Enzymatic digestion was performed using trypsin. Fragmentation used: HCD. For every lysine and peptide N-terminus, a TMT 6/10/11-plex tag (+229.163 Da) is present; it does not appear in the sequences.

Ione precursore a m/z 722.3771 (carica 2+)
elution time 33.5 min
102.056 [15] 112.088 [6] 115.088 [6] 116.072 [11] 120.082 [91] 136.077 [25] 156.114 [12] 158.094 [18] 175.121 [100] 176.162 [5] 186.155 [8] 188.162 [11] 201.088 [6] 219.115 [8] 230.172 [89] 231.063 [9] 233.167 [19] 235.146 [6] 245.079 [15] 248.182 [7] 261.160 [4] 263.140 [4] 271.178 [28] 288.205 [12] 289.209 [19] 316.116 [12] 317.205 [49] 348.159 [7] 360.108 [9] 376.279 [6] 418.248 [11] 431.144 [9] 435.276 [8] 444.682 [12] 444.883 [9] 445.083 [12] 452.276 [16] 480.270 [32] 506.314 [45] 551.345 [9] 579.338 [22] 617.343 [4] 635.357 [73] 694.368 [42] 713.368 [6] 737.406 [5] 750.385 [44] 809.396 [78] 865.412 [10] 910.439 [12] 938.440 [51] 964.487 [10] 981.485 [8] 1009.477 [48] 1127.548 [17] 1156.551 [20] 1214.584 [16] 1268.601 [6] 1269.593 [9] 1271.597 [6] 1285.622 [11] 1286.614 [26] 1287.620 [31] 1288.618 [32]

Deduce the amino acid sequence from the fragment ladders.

A neutral mass of 1442.740 Da follows from the precursor at m/z 722.3771 with charge 2+.

y series, C-terminal residue first, counted from water plus a proton (19.018):
y1 175.121: +156.103 = R
y2 288.205: +113.084 = L/I
y3 435.276: +147.071 = F
y4 506.314: +71.038 = A
y5 635.357: +129.043 = E
y6 750.385: +115.028 = D
y7 865.412: +115.027 = D
y8 964.487: +99.075 = V
y9 1127.548: +163.061 = Y
From the last y ion up to MH+: 316.20 = S with the terminal +229.16

b ladder as read from the N-terminus, with a proton (1.007) as the base:
b1 317.205: +316.198 = S with the terminal +229.16
b2 480.270: +163.065 = Y
b3 579.338: +99.068 = V
b4 694.368: +115.030 = D
b5 809.396: +115.028 = D
b6 938.440: +129.044 = E
b7 1009.477: +71.037 = A
b8 1156.551: +147.074 = F
Step from the final b ion to the whole peptide (MH+ - H2O): 269.19 = a gap, perhaps L/I + R

The assignment is SYVDDEAFIR, and calculation gives its mass as 1442.724 Da. Caveat: nothing in these steps tells L from I.

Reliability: 99%
Assigned peaks: imm E = 102.06; imm R-17 = 112.09; imm F = 120.08; imm Y = 136.08; y(1)-17 = 158.09; y(1) = 175.12; EA internal = 201.09; AF internal = 219.12; intact tag = 230.17; DD internal = 231.06; FI-28 internal = 233.17; YV-28 internal = 235.15; DE internal = 245.08; FI internal = 261.16; YV internal = 263.14; y(2)-17 = 271.18; y(2) = 288.21; a(1) = 289.21; DEA internal = 316.12; b(1) = 317.21; EAF internal = 348.16; DDE internal = 360.11; y(3)-17 = 418.25; DDEA internal = 431.14; y(3) = 435.28; a(2) = 452.28; b(2) = 480.27; y(4) = 506.31; a(3) = 551.35; b(3) = 579.34; y(5)-18 = 617.34; y(5) = 635.36; b(4) = 694.37; prec-18(2+) = 713.37; y(6) = 750.39; b(5) = 809.40; y(7) = 865.41; a(6) = 910.44; b(6) = 938.44; y(8) = 964.49; a(7) = 981.49; b(7) = 1009.48; y(9) = 1127.55; b(8) = 1156.55